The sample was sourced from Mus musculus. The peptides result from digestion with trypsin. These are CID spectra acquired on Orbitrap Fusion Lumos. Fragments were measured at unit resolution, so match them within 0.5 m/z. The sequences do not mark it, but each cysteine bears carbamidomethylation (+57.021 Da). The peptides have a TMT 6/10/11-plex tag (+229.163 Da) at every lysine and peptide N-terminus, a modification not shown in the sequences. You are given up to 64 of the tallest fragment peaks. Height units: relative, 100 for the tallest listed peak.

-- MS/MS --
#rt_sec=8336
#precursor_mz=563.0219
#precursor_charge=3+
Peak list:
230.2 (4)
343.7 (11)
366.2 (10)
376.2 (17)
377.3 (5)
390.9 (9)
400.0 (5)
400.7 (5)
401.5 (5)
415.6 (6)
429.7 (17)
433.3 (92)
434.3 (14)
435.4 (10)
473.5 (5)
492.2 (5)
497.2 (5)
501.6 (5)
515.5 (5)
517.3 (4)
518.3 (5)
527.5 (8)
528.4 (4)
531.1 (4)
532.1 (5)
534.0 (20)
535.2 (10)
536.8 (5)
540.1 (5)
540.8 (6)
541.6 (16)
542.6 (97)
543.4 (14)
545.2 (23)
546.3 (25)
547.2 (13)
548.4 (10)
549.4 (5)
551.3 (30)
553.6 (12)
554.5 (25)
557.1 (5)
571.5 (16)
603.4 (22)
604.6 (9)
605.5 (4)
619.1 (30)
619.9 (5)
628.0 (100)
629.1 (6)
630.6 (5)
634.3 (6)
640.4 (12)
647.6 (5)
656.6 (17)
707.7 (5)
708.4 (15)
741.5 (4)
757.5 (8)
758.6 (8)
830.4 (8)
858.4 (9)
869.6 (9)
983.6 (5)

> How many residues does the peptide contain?
13 residues in total.

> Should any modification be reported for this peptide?
No, none.

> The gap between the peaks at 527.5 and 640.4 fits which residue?
Taking the difference yields 112.9, in agreement with leucine or isoleucine (L/I), residue mass 113.1.

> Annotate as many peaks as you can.
376.2  y1
433.3  y2
546.3  y3
603.4  y4
630.6  y11++
527.5  b3
640.4  b4
741.5  b5
869.6  b7
983.6  b8
542.6  b9++
571.5  b10++
628.0  b11++
656.6  b12++
390.9  b6-H2O++
534.0  b9-H2O++
619.1  b11-H2O++
377.3  y1 M+1
434.3  y2 M+1

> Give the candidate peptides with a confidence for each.
VVVITGANTGIGK (99%)

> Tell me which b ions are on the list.
b3, b4, b5, b7, b8, b9, b10, b11 and b12.

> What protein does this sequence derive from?
Retinol dehydrogenase 12 (Rdh12, Q8BYK4), residues 41 to 53.